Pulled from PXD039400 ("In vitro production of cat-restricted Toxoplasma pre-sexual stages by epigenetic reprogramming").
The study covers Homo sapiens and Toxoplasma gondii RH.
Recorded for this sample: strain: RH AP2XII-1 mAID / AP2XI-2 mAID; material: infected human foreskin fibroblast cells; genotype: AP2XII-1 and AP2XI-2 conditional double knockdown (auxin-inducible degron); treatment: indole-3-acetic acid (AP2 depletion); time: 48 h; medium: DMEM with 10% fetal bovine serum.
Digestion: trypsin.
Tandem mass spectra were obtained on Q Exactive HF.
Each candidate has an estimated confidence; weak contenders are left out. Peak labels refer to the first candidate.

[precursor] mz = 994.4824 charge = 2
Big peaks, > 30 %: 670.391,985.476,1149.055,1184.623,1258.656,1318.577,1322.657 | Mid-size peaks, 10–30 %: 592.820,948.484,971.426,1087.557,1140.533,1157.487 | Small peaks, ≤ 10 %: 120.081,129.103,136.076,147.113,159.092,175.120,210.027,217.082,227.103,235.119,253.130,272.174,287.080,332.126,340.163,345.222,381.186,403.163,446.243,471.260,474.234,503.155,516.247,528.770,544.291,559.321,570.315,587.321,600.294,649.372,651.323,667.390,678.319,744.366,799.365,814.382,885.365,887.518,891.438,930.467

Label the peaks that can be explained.
175.120,y1 +R
345.222,y3 +GL
670.391,y6 +PVE
471.260,y8^2 +RD
528.770,y9^2 +D
332.126,b3 +EMA
403.163,b4 +A
516.247,b5 +L
1318.577,b11
985.476,p-18^2
159.092,Imm-W

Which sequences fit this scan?
EMAALWTEDRDPVEGLR
Confidence: confident